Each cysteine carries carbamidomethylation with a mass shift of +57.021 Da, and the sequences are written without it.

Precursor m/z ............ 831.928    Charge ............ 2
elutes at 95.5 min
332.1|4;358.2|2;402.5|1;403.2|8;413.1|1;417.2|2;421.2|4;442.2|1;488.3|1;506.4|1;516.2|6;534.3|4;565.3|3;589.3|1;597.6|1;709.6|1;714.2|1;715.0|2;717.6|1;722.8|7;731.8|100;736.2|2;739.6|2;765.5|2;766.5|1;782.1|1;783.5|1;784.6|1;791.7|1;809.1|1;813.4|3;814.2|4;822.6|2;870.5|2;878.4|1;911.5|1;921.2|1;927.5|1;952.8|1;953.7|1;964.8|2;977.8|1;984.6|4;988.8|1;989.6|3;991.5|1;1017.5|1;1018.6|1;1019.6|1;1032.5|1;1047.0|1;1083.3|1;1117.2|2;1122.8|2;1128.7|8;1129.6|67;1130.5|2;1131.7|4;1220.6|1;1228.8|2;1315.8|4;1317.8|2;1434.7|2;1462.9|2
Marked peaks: {"y10": 1129.6, "b5-H2O": 516.2, "y12": 1315.8, "b5": 534.3, "y7-NH3": 813.4, "y10++": 565.3, "y10 isotope": 1130.5}
Top candidate: YAISVPDSLQYAAEK[Label:13C(6)15N(2)]
Estimated probability: 0.99
Other possibilities: nothing close
Modifications: a heavy SILAC label on K15
Taxon: Staphylococcus aureus
Residues whose order the peaks leave open: Y1-I3, S4-V5, P6-K15

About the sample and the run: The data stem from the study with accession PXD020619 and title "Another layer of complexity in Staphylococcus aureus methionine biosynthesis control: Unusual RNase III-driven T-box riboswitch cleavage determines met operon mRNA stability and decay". The sample under study is from Staphylococcus aureus subsp. aureus str. Newman. Proteolytic enzyme: trypsin. The method of fragmentation was CID. MS2 resolution: low (0.5 m/z tolerance).